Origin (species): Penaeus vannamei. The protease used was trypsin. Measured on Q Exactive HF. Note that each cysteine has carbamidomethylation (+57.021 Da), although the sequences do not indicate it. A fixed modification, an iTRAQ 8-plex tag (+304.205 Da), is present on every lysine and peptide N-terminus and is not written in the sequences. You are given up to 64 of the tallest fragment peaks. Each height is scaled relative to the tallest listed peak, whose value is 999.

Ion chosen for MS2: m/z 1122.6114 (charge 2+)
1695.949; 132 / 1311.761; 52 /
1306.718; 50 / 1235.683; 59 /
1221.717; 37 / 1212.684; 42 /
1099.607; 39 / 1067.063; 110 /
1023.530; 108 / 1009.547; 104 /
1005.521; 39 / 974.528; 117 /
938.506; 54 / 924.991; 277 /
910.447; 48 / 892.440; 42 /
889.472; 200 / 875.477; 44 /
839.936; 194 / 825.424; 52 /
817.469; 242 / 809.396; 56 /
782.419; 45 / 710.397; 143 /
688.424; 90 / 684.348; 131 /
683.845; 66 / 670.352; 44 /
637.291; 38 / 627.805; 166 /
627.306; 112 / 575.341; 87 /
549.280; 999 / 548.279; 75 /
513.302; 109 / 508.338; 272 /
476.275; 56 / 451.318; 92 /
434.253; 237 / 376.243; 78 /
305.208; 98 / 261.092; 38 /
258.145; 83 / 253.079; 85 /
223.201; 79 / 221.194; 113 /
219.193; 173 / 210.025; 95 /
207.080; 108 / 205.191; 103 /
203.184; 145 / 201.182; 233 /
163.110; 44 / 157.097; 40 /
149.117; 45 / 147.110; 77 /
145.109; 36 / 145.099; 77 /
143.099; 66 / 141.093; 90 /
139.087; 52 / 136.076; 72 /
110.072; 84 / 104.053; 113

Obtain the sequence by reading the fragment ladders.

The neutral mass is 2243.208 Da for the 2+ precursor at m/z 1122.6114.

y ladder as read from the C-terminus, with water plus a proton (19.018) as the base:
y1 451.318: +432.300 = K(+304.21)
y2 508.338: +57.020 = G
y4 710.397: +202.059 = a gap that fits A + M, or D + S (order open)
y5 825.424: +115.027 = D
y6 938.506: +113.082 = L/I
y7 1009.547: +71.041 = A
y ion 1695.949: +686.402 = a gap (residues unknown)
From the last y ion to the intact peptide (MH+): 548.27 = a gap that fits D + E, after taking off the terminal +304.21 (order open)

Start at 1.007 (a proton) and follow the b series from the N-terminus:
b1 434.253: +433.246 = E with the terminal +304.21
b2 549.280: +115.027 = D
b4 809.396: +260.116 = a gap that fits L/I + M(+15.99), or P + Y (order open)
b5 910.447: +101.051 = T
b6 1023.530: +113.083 = L/I
b8 1235.683: +212.153 = a gap that fits L/I + V (order open)
b9 1306.718: +71.035 = A

The steps fix ED[gap 260.116]TL[gap 212.153]ALD[gap 202.059]GK, where a mass stands for residues that they leave open. Read L as L or I.

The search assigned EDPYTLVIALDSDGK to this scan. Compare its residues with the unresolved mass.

Gap 260.116 -> PY (260.116)
Gap 212.153 -> VI (212.152)
Gap 202.059 -> SD (202.059)
Its calculated mass is 2243.215 Da, and the precursor gives 2243.208.

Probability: 99%
Marked peaks: 451.32 y1, 508.34 y2, 710.40 y4, 825.42 y5, 938.51 y6, 1009.55 y7, 1695.95 y13, 434.25 b1, 549.28 b2, 809.40 b4, 910.45 b5, 1023.53 b6, 1235.68 b8, 1306.72 b9, 892.44 b5-H2O, 1005.52 b6-H2O, 136.08 immonium Y